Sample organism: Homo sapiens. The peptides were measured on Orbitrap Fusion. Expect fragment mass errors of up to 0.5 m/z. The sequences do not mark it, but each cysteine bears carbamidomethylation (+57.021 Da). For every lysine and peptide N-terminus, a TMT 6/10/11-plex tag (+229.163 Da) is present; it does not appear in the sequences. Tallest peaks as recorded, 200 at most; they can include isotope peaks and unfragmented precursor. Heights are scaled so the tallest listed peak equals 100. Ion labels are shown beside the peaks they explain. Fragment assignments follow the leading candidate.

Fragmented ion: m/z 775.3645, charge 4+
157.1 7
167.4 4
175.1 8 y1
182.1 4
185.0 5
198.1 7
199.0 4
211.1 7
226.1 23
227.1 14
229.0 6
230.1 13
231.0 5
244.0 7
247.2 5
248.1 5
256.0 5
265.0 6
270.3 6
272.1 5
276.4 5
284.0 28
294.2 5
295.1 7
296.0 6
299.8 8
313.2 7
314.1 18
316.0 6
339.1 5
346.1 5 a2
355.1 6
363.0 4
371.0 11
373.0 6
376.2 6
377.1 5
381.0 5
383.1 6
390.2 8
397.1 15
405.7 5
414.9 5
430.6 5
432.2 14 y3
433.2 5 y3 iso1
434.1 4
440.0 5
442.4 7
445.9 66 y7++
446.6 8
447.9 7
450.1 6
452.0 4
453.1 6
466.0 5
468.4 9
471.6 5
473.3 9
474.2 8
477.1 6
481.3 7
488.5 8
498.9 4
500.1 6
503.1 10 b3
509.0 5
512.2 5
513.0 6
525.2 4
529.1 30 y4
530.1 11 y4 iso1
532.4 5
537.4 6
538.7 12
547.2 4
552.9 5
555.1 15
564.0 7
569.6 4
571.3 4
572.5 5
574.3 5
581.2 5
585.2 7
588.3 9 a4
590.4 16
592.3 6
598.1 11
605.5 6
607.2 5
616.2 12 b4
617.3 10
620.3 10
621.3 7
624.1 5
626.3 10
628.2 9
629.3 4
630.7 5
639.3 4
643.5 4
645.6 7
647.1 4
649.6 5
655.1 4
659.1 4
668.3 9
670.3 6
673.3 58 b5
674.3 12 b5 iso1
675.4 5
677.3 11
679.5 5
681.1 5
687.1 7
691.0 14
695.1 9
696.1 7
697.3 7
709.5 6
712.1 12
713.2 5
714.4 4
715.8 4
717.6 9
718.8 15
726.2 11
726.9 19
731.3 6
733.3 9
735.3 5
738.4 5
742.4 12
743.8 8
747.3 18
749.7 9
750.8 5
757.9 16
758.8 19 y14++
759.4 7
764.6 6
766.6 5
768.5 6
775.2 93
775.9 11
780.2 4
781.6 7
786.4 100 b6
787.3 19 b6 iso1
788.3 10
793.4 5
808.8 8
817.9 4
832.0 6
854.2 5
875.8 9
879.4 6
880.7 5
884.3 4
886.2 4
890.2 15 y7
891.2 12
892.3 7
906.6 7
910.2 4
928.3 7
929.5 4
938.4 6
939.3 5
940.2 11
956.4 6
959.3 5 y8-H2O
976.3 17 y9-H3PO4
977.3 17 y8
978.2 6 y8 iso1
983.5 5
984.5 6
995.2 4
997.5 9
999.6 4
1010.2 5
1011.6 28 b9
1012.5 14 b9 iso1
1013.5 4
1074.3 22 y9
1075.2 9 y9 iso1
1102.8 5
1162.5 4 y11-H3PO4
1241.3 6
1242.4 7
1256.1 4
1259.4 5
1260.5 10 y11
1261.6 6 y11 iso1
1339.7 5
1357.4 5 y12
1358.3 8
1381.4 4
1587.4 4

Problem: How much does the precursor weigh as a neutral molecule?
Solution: Using (m/z − 1.00728) × 4, the mass is 3097.429 Da.

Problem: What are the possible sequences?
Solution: SGELGLPGAPESSTASAPGEPSPPS[+79.9663]PPCR
Match probability: 98%